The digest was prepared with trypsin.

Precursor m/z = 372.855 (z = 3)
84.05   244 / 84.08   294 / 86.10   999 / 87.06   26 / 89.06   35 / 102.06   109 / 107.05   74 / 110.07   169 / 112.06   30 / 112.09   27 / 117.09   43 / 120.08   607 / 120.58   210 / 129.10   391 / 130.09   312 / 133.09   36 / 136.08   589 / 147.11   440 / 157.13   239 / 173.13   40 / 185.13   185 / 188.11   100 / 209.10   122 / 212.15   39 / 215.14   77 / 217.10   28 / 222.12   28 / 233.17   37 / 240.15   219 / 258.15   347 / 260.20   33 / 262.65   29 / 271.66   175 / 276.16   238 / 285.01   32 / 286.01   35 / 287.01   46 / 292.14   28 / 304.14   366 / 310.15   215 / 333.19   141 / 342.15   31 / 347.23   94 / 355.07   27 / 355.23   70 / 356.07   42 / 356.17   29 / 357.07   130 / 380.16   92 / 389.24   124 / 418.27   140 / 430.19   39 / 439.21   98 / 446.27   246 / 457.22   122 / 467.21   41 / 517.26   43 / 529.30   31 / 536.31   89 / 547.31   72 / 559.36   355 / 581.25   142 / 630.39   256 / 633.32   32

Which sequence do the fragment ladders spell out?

Precursor (3+) at m/z 372.855: neutral mass 1115.543 Da.

In the y series, reading runs from the C-terminus and begins at water plus a proton (19.018):
y1 147.11: +128.09 = K
y2 276.16: +129.05 = E
y3 389.24: +113.08 = L/I
y4 536.31: +147.07 = F
From the end of the y ladder to the whole peptide (MH+): 580.24 = a gap (residues unknown)

We read the b series from the N-terminus, starting from a proton (1.007):
b2 304.14: +303.13 = possibly M(+15.99) + R
b3 467.21: +163.07 = Y
b4 581.25: +114.04 = N

What the steps support is {303.13}YNFLEK; they leave the rest open. Leu and Ile weigh the same, so both are written L.

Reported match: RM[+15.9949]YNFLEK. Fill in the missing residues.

303.13 = RM[+15.9949] (calculated 303.137)
Its calculated mass is 1115.543 Da, and the precursor gives 1115.543.

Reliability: confident
Peaks accounted for:
E-H2O immonium 84.05
K-NH3 immonium 84.08
L/I immonium 86.10
N immonium 87.06
E immonium 102.06
R-NH3 immonium 112.09
F immonium 120.08
y1-H2O 129.10
y1-NH3 130.09
Y immonium 136.08
y1 147.11
b2-CH4SO 240.15
y2-H2O 258.15
y2 276.16
b2 304.14
y3 389.24
a3 439.21
b3 467.21
b4-CH4SO 517.26
y4 536.31
b4 581.25
y5-NH3 633.32
Probable second peptide in the scan: TAHFIEASLK, charge 3, m/z 372.87; its peaks: y2 260.20, b3 310.15, y3 347.23, y4 418.27, b4 457.22, y5 547.31